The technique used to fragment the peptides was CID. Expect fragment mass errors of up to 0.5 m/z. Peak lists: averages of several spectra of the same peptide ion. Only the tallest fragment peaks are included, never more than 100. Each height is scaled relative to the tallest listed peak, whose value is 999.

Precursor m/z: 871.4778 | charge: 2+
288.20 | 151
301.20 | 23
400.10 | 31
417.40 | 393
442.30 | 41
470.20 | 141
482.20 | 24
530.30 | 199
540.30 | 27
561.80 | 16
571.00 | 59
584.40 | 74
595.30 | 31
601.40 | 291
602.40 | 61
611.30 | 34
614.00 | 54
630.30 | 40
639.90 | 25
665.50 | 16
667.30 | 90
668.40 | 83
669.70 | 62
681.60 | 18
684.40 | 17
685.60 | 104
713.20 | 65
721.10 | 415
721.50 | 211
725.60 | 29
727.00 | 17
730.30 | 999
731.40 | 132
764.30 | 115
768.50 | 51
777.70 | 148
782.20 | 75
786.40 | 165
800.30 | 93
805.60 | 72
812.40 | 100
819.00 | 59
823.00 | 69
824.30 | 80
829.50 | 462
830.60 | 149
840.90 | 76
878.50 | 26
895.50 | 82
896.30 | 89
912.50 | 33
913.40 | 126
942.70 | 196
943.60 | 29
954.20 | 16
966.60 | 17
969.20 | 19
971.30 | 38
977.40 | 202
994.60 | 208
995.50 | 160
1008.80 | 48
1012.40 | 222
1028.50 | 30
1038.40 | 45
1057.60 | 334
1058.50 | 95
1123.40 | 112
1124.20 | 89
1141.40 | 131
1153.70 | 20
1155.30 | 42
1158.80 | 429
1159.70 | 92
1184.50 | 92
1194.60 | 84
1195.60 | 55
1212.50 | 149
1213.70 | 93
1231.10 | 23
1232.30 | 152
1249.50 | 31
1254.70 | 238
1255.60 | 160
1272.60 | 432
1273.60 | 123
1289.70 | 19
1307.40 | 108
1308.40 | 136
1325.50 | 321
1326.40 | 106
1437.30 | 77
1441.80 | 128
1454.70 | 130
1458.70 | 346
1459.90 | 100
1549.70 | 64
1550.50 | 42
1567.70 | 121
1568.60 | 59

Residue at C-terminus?
R, that is, arginine.

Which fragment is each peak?
288.20: y2 +LR
417.40: y3 +E
530.30: y4 +L
601.40: y5 +A
730.30: y6 +E
829.50: y7 +V
942.70: y8 +L
1057.60: y9 +D
1158.80: y10 +T
1272.60: y11 +N
1458.70: y12 +W
786.40: y13++ +I
470.20: b4
685.60: b6 +NT
800.30: b7 +D
913.40: b8 +L
1012.40: b9 +V
1212.50: b11 +EA
1325.50: b12 +L
1454.70: b13 +E
1567.70: b14 +L
400.10: y3-NH3
812.40: y7-NH3
1254.70: y11-H2O
1441.80: y12-NH3
721.10: y12-H2O++
667.30: b6-H2O
895.50: b8-H2O
896.30: b8-NH3
994.60: b9-H2O
1194.60: b11-H2O
1549.70: b14-H2O
442.30: a4
602.40: y5 13C
731.40: y6 13C
830.60: y7 13C
943.60: y8 13C
1058.50: y9 13C
1159.70: y10 13C
1213.70: b11 13C
1255.60: y11-H2O 13C
1273.60: y11 13C
1326.40: b12 13C
1550.50: b14-H2O 13C
1568.60: b14 13C

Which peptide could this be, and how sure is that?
{"GLIWNTDLVEALELR": 0.99}

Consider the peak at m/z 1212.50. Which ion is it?
The peak at m/z 1212.50 belongs to b11, i.e. the first 11 residues (GLIWNTDLVEA), charge 1+.

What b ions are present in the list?
b4, b6, b7, b8, b9, b11, b12, b13 and b14.

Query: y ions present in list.
y2, y3, y4, y5, y6, y7, y8, y9, y10, y11, y12 and y13.

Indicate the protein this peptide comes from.
Probable succinate dehydrogenase [ubiquinone] flavoprotein subunit, mitochondrial (sdh1, Q9UTJ7), residues 549 to 563.